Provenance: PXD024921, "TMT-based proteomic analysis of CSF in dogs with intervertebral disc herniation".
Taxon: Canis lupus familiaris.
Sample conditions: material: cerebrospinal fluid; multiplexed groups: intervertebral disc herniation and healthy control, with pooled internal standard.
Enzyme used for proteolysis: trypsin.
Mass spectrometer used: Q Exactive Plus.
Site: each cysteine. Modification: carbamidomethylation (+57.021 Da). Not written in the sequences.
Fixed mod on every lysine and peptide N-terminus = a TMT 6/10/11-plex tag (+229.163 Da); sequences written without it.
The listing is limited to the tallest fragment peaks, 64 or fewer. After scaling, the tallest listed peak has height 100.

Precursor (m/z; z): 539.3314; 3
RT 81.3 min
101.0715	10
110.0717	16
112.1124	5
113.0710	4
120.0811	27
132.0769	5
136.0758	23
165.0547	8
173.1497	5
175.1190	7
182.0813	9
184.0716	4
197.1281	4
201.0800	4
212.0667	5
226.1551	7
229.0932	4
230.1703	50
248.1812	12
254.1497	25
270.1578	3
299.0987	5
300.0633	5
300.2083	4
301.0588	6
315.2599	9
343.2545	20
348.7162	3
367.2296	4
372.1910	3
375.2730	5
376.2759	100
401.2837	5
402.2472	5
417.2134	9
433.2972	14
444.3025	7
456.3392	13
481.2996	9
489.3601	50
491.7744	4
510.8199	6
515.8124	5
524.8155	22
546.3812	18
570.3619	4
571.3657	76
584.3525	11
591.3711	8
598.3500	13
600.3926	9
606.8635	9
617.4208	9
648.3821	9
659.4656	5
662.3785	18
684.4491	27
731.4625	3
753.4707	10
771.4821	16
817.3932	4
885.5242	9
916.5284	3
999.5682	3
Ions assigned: 376.2759 is y1 +K, 489.3601 is y2 +L, 617.4208 is y3 +Q, 731.4625 is y4 +N, 343.2545 is b1 +I, 456.3392 is b2 +L, 571.3657 is b3 +D, 684.4491 is b4 +L, 771.4821 is b5 +S, 885.5242 is b6 +N, 999.5682 is b7 +N, 600.3926 is y3-NH3, 753.4707 is b5-H2O, 315.2599 is a1, 229.0932 is internal NN, 101.0715 is imm. Q, 230.1703 is cleaved tag
Call: ILDLSNNQLK (confidence 0.99)
Chemical formula: C66[13C]8H128N16[15N]2O21
Monoisotopic mass: 1614.9711 Da
Precursor mass error: +0.8 ppm
Matched intensity: 51%
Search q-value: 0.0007
Observed mass: 1614.972 Da